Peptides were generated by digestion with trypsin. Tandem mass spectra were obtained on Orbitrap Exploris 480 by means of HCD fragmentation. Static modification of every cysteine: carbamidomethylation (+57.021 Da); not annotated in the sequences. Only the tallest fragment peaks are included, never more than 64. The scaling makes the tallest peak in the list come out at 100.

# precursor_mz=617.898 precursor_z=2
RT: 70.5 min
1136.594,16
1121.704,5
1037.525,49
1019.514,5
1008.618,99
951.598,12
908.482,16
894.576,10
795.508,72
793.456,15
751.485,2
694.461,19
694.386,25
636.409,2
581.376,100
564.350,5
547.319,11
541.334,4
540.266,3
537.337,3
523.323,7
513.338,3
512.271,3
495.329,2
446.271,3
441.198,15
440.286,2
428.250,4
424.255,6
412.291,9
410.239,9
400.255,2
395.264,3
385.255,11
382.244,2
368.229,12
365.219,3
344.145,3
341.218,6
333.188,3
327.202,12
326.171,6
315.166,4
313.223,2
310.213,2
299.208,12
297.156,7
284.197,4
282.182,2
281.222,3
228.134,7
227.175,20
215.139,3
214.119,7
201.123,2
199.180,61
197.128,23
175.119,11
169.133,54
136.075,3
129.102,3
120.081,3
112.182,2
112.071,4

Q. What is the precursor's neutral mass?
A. 1233.781 Da = 2 × (m/z − 1.00728).

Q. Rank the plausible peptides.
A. LLGGVTIPVPLR
Match confidence: confident
Alternative assignments: -

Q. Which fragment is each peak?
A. int. PV-CO at 169.13, y1 at 175.12, int. PV at 197.13, a2 at 199.18, int. VT at 201.12, int. GGV at 214.12, int. TI at 215.14, b2 at 227.18, int. LGG at 228.13, b3 at 284.20, int. IPV at 310.21, a4 at 313.22, int. GGVT at 315.17, int. LGGV at 327.20, b4 at 341.22, y3-NH3 at 368.23, y3 at 385.26, a5 at 412.29, b5 at 440.29, a6 at 513.34, b6-H2O at 523.32, b6 at 541.33, y5-NH3 at 564.35, y5 at 581.38, b7-H2O at 636.41, y6 at 694.46, y7 at 795.51, y8 at 894.58, y9 at 951.60, y10 at 1008.62, y11 at 1121.70